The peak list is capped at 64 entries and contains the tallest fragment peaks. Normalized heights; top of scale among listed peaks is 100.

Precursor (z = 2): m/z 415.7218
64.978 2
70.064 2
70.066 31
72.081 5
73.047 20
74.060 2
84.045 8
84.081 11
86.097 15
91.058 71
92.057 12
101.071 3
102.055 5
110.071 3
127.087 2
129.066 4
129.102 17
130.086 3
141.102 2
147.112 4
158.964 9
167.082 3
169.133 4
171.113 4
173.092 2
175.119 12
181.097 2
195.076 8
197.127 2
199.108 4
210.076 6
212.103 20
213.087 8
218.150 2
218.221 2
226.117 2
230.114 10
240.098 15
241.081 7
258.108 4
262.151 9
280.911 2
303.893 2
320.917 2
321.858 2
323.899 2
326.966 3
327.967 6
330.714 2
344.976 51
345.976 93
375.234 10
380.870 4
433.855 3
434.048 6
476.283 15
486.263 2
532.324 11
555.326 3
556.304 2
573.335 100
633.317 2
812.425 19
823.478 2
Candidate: QEPTISR
Conf.: confident, 99%
Modifications: none
Mass error: -0.4 ppm
Share of listed intensity explained: 36%
Source protein: 50S ribosomal protein L15e (rpl15e, A0A060HL07)
Position in protein: 29-35
Species: Nitrososphaera viennensis
Neutral mass: 829.429 Da
What each peak is: imm P = 70.066; imm T = 74.060; imm E-H2O = 84.045; imm L/I = 86.097; a1 = 101.071; imm E = 102.055; y1 = 175.119; a2 = 230.114; b2-H2O = 240.098; b2-NH3 = 241.081; b2 = 258.108; y2 = 262.151; y3 = 375.234; y4 = 476.283; y5-H2O = 555.326; y5-NH3 = 556.304; y5 = 573.335

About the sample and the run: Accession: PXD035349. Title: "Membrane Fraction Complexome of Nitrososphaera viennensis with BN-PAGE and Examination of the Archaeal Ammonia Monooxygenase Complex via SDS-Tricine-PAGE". The analysed material came from Nitrososphaera viennensis EN76. Experimental condition: strain: EN76; material: membrane fraction; medium: freshwater medium with ammonium chloride and pyruvate; setting: continuous bioreactor culture; extract: n-dodecyl-beta-D-maltoside solubilised membrane proteins, gel bands. Cleaved with trypsin. Instrument: Q Exactive HF. Fragment peaks have been charge-reduced to 1+ wherever their charge could be determined.